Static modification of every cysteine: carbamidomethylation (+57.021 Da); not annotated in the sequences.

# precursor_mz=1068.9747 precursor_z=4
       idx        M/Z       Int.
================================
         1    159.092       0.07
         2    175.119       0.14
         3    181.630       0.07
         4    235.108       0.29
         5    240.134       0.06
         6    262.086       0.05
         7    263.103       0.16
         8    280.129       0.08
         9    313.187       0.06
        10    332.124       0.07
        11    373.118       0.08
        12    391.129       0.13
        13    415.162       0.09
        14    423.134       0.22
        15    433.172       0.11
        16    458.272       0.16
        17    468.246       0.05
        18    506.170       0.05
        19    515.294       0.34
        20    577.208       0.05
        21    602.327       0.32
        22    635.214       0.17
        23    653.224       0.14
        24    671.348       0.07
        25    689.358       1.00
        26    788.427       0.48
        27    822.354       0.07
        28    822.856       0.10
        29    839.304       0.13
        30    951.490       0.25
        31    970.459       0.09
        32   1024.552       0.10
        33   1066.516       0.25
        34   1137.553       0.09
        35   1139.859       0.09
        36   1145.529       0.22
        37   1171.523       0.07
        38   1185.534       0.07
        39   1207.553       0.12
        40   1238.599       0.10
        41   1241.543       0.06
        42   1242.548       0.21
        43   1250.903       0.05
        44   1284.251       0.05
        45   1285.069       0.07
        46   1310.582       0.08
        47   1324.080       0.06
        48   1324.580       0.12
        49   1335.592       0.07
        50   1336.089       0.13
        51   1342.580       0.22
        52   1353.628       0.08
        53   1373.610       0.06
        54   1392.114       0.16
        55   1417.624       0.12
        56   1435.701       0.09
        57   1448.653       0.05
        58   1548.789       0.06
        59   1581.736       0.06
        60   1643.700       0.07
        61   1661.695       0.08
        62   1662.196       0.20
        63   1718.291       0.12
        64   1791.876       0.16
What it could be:
1. DFCTEWPAALDTDEKCEEHFPIEVDTADYVSSGPSVR, probability 90%
Mods: only the fixed ones
Chemical formula: C185H270N46O67S2
Calculated monoisotopic mass: 4271.8576 Da
Precursor mass error: +2.8 ppm
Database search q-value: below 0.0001
Identified fragments: 159.092 immonium W | 175.119 y1 | 235.108 a2 | 240.134 int(PAA) | 262.086 int(CT) | 263.103 b2 | 373.118 int(CTE-H2O) | 391.129 int(CTE) | 423.134 b3 | 458.272 y4 | 468.246 int(PAALD) | 506.170 b4-H2O | 515.294 y5 | 577.208 int(CTEW) | 602.327 y6 | 635.214 b5-H2O | 653.224 b5 | 671.348 y7-H2O | 689.358 y7 | 788.427 y8 | 839.304 b6 | 951.490 y9 | 1066.516 y10 | 1137.553 y11 | 1145.529 y31+++ | 1207.553 y32+++ | 1238.599 y12 | 1284.251 y34+++ | 1353.628 y13 | 1581.736 y15 | 1661.695 b28++ | 1662.196 b28++ 13C | 1791.876 y17

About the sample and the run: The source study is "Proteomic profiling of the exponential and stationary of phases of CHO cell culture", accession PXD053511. Sample source (organism): Cricetulus griseus. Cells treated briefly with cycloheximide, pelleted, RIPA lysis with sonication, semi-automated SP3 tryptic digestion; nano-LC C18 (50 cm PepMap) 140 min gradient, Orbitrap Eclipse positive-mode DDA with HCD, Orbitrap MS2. Conditions of this sample: strain: CHO-K1GS (non-antibody producing); material: cell pellet; medium: CD FortiCHO with 4 mM L-glutamine; treatment: cycloheximide before harvest; dose: 100 µg/ml for 5 min; time: 96 h (exponential phase). The enzyme used for digestion was trypsin. MS instrument: Orbitrap Eclipse | fragmentation: HCD.